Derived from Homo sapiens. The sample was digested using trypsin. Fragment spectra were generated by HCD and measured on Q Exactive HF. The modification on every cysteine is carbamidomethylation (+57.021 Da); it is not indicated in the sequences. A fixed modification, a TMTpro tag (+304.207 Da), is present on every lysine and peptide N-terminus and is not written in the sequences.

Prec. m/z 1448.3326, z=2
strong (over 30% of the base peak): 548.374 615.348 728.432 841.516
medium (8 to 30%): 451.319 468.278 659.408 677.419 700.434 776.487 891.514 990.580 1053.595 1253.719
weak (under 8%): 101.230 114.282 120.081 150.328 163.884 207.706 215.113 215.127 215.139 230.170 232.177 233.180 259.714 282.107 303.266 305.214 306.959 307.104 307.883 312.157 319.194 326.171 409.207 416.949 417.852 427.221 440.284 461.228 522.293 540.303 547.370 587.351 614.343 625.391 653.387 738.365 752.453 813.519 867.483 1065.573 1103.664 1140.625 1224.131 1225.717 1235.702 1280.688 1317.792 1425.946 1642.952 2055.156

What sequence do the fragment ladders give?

Given a precursor m/z of 1448.3326 and a charge of 2+, the neutral mass equals 2894.651 Da.

In the y series, reading runs from the C-terminus and begins at water plus a proton (19.018):
y1 451.319: +432.301 = K(+304.21)
y2 548.374: +97.055 = P
y3 677.419: +129.045 = E
y4 776.487: +99.068 = V
y5 891.514: +115.027 = D
y6 990.580: +99.066 = V
y7 1103.664: +113.084 = L/I
y9 1317.792: +214.128 = perhaps L/I + T (order unknown)
y ion 1642.952: +325.160 = an unassigned stretch
y ion 2055.156: +412.204 = an unassigned stretch
Gap between the last y ion and the whole peptide (MH+): 840.50 = an unassigned stretch

b ladder, read from the N-terminal end, beginning with a proton (1.007):
b1 468.278: +467.271 = Y with the terminal +304.21
b2 615.348: +147.070 = F
b3 728.432: +113.084 = L/I
b4 841.516: +113.084 = L/I
b6 1053.595: +212.079 = perhaps D + P (order unknown)
b7 1140.625: +87.030 = S
b8 1253.719: +113.094 = L/I

Together the steps give YFLL[212.079]SL[325.160][214.128]LVDVEPK, with each open stretch written as its mass. Leu and Ile weigh the same, so both are written L.

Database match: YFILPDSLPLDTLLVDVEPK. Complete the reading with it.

- PD: calculated 212.080, observed 212.079
- PLD: calculated 325.164, observed 325.160
- TL: calculated 214.132, observed 214.128
Its calculated mass is 2894.654 Da, and the precursor gives 2894.651.

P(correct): 99%
Fragment ions:
120.081,imm(F)
215.139,internal-TL
305.214,intact tag
326.171,internal-LPD
427.221,internal-PLDT
440.284,a1
451.319,y1
468.278,b1
540.303,internal-PLDTL
548.374,y2
587.351,a2
615.348,b2
653.387,internal-PLDTLL
659.408,y3-H2O
677.419,y3
700.434,a3
728.432,b3
776.487,y4
813.519,a4
841.516,b4
891.514,y5
990.580,y6
1053.595,b6
1103.664,y7
1140.625,b7
1225.717,a8
1235.702,b8-H2O
1253.719,b8
1317.792,y9
1642.952,y12
2055.156,y16